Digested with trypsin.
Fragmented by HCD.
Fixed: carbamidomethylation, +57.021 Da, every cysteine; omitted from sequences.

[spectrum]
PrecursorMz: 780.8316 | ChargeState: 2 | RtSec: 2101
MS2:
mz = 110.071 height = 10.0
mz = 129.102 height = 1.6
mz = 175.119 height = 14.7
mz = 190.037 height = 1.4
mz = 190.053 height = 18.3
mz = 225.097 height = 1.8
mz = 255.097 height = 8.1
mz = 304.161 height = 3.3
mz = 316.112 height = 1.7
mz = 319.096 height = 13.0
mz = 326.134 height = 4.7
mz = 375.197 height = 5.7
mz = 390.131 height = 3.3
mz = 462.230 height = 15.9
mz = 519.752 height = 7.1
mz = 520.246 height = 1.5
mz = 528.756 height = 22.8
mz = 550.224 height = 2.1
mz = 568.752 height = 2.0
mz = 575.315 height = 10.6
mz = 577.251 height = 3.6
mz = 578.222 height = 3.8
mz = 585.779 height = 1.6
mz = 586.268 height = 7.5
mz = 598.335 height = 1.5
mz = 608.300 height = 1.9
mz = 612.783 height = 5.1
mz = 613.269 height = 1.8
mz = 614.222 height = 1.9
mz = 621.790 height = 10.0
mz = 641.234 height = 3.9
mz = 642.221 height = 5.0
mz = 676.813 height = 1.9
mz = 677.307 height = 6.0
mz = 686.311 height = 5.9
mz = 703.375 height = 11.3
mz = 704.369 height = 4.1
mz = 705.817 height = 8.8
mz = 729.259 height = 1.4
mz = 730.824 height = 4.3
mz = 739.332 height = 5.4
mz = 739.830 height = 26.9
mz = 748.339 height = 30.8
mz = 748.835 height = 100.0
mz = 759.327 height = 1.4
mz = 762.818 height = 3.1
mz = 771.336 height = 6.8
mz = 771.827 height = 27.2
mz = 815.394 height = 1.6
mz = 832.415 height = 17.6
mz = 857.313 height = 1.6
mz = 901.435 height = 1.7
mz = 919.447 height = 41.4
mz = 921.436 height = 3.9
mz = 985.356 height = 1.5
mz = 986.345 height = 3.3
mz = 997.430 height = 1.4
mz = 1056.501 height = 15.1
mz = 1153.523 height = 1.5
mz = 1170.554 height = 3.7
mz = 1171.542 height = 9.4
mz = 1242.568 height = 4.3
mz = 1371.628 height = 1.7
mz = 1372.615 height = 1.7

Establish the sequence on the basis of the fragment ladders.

Neutral mass 1559.649 Da (precursor m/z 780.8316, 2+).

Take water plus a proton (19.018) as the start and read the y series from the C-terminus:
y1 175.119: +156.101 = R
y2 304.161: +129.042 = E
y3 375.197: +71.036 = A
y4 462.230: +87.033 = S
y5 575.315: +113.085 = L/I
y6 703.375: +128.060 = Q
y7 832.415: +129.040 = E
y8 919.447: +87.032 = S
y9 1056.501: +137.054 = H
y10 1170.554: +114.053 = N
Last y ion to MH+: 390.10 = residues not identified by this step

b series from the N-terminal end, starting value H+ (1.007):
b? 642.221: +641.214 = residues not identified by this step
b? 729.259: +87.038 = S

Putting the steps together: [390.10]NHSEQLSAER. This is not a full sequence. Leu and Ile weigh the same, so both are written L.

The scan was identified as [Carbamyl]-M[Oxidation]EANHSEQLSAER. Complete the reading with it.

[Carbamyl]-M[Oxidation]EA weighs 390.121, for the gap of 390.10.
Calculated mass 1559.663 Da; observed 1559.649 Da.

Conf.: 90%
Interpreted peaks: imm. H (110.071), y1 (175.119), HS internal (225.097), y2 (304.161), y3 (375.197), y4 (462.230), y9-H2O^2 (519.752), y9-NH3^2 (520.246), y9^2 (528.756), b9^2 (550.224), y5 (575.315), y10^2 (585.779), y11-NH3^2 (612.783), b5 (642.221), y12-H2O^2 (676.813), y12-NH3^2 (677.307), y6 (703.375), b6 (729.259), precursor-CH4SO^2 (748.835), precursor-H2O^2 (771.827), y7-NH3 (815.394), y7 (832.415), y8-H2O (901.435), y8 (919.447), y9 (1056.501), y10-NH3 (1153.523), y10 (1170.554)